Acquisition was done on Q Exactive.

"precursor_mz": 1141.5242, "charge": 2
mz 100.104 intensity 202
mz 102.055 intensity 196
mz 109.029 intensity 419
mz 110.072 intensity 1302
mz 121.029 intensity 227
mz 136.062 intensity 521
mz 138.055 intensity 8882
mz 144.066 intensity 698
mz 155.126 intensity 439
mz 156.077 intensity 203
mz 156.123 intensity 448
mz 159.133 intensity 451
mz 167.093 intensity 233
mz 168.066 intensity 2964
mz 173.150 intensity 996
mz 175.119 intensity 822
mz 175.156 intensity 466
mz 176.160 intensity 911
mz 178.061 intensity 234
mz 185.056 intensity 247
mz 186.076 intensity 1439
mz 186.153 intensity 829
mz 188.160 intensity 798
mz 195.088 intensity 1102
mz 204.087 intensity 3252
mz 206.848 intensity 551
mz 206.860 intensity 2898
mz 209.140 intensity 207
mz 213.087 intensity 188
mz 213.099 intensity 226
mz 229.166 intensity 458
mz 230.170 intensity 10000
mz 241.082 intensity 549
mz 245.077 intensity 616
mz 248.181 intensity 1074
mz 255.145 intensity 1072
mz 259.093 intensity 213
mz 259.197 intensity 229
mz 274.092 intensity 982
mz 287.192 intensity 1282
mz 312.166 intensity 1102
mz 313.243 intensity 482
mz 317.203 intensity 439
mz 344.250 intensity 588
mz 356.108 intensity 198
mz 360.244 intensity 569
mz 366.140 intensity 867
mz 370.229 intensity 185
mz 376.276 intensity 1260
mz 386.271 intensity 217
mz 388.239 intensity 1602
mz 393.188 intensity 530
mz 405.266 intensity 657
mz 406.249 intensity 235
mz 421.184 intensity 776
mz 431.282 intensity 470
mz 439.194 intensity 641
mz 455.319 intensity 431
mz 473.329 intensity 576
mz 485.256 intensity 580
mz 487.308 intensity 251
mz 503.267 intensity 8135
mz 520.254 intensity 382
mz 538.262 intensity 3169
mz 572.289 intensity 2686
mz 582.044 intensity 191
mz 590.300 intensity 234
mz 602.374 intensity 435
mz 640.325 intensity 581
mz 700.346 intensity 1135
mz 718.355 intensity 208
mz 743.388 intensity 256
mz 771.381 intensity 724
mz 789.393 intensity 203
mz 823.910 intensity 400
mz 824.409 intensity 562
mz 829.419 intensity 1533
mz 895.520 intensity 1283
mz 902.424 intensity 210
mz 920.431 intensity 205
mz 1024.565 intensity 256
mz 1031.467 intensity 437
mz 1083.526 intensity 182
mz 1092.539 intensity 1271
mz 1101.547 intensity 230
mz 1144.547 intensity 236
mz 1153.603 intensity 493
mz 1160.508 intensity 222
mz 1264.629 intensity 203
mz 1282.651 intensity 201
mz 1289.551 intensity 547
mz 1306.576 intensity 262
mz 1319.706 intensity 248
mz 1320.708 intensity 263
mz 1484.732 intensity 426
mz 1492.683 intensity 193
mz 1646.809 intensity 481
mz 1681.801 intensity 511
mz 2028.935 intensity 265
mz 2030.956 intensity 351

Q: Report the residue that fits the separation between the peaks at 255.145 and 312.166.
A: The spacing of 57.021 matches glycine (G), whose residue mass is 57.021.

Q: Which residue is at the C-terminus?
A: Valine, V.

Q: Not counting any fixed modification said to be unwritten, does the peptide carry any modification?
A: Yes. Modification(s): a TMT 6/10/11-plex tag on the N-terminus, phosphorylation on S4 and a TMT 6/10/11-plex tag on K11.

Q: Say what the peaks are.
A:
  255.145 y2
  312.166 y3
  538.262 y5
  895.520 y6
  1024.565 y7
  1153.603 y8
  1282.651 y9
  1484.732 y11
  287.192 b1
  388.239 b2
  503.267 b3
  520.254 y5-H2O
  1264.629 y9-H2O
  1681.801 y13-H3PO4
  370.229 b2-H2O
  485.256 b3-H2O
  572.289 b4-H3PO4
  700.346 b5-H3PO4
  771.381 b6-H3PO4
  902.424 b7-H3PO4
  1031.467 b8-H3PO4
  1160.508 b9-H3PO4
  1289.551 b10-H3PO4
  1646.809 b11-H3PO4
  823.910 b11-H3PO4++
  259.197 a1
  360.244 a2
  1092.539 precursor-H3PO4++
  421.184 int PEGH
  102.055 E immonium
  110.072 H immonium
  230.170 intact tag
  824.409 b11-H3PO4++ iso1

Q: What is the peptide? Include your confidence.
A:
* [TMT6plex]-GTDS[Phospho]QAMEEEK[TMT6plex]PEGHV [confident, 99%]

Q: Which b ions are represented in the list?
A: b1, b2 and b3.